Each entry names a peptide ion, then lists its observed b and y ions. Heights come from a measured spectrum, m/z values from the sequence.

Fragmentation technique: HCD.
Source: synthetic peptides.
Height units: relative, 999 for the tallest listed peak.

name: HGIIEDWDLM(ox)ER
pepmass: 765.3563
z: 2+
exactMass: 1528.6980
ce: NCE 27
|MZ|Abund|annotation|
|---|---|---|
|175.119|111|y1|
|195.088|999|b2|
|304.162|55|y2|
|308.172|999|b3|
|421.256|472|b4|
|451.197|55|y3|
|550.298|250|b5|
|564.281|389|y4|
|665.325|361|b6|
|679.308|111|y5|
|851.405|55|b7|
|865.387|416|y6|
|966.432|250|b8|
|980.414|278|y7|
|1079.516|55|b9|
|1109.457|472|y8|
|1222.541|694|y9|
|1335.625|305|y10|
|1355.594|55|b11|
|1392.646|444|y11|

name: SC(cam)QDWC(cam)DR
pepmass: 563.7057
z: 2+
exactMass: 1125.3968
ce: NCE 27
|MZ|Abund|annotation|
|---|---|---|
|175.119|100|y1|
|248.070|519|b2|
|290.146|100|y2|
|376.129|60|b3|
|440.174|50|y6++|
|450.177|260|y3|
|491.155|80|b4|
|520.190|180|y7++|
|636.256|400|y4|
|751.283|629|y5|
|879.341|999|y6|

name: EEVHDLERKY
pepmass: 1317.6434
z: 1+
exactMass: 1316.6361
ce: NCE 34
|MZ|Abund|annotation|
|---|---|---|
|259.092|40|b2|
|310.176|60|y2|
|358.161|20|b3|
|466.277|360|y3|
|495.220|250|b4|
|595.320|80|y4|
|610.247|420|b5|
|708.404|999|y5|
|723.331|220|b6|
|823.431|130|y6|
|852.373|190|b7|
|960.490|60|y7|
|1008.474|190|b8|
|1059.558|310|y8|
|1136.569|490|b9|
|1188.601|130|y9|

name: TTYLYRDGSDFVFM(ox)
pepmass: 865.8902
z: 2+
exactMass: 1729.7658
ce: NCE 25
|MZ|Abund|annotation|
|---|---|---|
|166.053|380|y1|
|203.103|30|b2|
|313.122|999|y2|
|366.166|40|b3|
|412.190|80|y3|
|479.250|20|b4|
|559.258|30|y4|
|586.765|40|b10++|
|660.299|60|b11++|
|709.833|30|b12++|
|783.367|10|b13++|
|798.414|40|b6|
|913.441|20|b7|
|970.463|20|b8|
|1057.495|20|b9|
|1089.467|30|y9|
|1172.522|110|b10|
|1252.530|50|y10|
|1319.590|140|b11|
|1365.614|20|y11|
|1418.659|440|b12|
|1528.678|20|y12|
|1565.727|110|b13|

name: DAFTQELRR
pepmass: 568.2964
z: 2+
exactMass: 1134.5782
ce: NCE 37
|MZ|Abund|annotation|
|---|---|---|
|175.119|529|y1|
|187.071|240|b2|
|287.177|10|y4++|
|331.220|20|y2|
|334.140|130|b3|
|351.206|50|y5++|
|401.730|140|y6++|
|435.187|60|b4|
|444.304|80|y3|
|475.264|220|y7++|
|510.783|999|y8++|
|573.347|50|y4|
|692.289|20|b6|
|701.405|60|y5|
|802.453|90|y6|
|949.521|20|y7|
|961.474|70|b8|

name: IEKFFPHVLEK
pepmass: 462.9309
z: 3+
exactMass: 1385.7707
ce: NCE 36
|MZ|Abund|annotation|
|---|---|---|
|147.113|517|y1|
|243.134|264|b2|
|276.155|287|y2|
|313.187|149|y5++|
|361.713|207|y6++|
|389.239|436|y3|
|450.242|126|b7++|
|488.308|413|y4|
|625.367|356|y5|
|722.420|999|y6|
|869.488|230|y7|
|998.546|46|b8|
|1016.556|161|y8|

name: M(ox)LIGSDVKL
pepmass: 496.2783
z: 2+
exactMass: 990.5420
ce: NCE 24
|MZ|Abund|annotation|
|---|---|---|
|132.102|60|y1|
|260.197|190|y2|
|261.127|519|b2|
|359.265|280|y3|
|366.219|20|y7++|
|374.211|619|b3|
|430.731|70|b8++|
|431.232|50|b4|
|474.292|40|y4|
|518.264|20|b5|
|561.324|80|y5|
|618.346|999|y6|
|633.291|200|b6|
|731.430|989|y7|
|844.514|90|y8|
|860.455|40|b8|